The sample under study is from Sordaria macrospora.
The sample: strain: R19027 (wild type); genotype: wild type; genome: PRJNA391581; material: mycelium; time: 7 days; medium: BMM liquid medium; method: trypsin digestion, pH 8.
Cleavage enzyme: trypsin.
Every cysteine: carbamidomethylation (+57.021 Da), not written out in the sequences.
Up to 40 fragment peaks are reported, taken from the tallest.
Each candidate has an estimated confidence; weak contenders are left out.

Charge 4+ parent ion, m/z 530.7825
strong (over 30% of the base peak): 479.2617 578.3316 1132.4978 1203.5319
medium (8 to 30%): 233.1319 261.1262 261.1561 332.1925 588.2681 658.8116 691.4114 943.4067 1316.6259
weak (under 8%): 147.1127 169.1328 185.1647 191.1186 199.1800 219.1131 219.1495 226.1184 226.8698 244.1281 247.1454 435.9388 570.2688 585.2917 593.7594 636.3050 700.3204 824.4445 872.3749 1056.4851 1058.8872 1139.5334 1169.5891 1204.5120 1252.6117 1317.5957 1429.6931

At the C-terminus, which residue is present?
K = lysine.

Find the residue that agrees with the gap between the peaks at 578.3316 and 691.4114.
Peak-to-peak difference 113.0798; matches leucine or isoleucine (L/I), residue mass 113.0841.

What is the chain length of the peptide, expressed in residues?
Number of residues: 18.

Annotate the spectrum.
y1 +K at 147.11 | y2 +N at 261.16 | y3 +A at 332.19 | y4 +F at 479.26 | y5 +V at 578.33 | y6 +L at 691.41 | b2 +M[Oxidation]L at 261.13 | b9 at 1132.50 | b10 +A at 1203.53 | b11 +L at 1316.63 | b11++ at 658.81 | b12 +L at 1429.69 | y2-NH3 at 244.13 | b10-CH4SO at 1139.53 | b10-NH3++ at 593.76 | b11-CH4SO at 1252.61 | a2 at 233.13 | int(FA-CO) at 191.12 | int(FA) at 219.11 | int(VF-CO) at 219.15 | int(VF) at 247.15

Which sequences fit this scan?
1. M[Oxidation]LNEDELRDALLLVFANK (near certain)

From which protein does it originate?
ADP-ribosylation factor (SMACR_01609, A0A8S9A3R3), residues 113 to 130.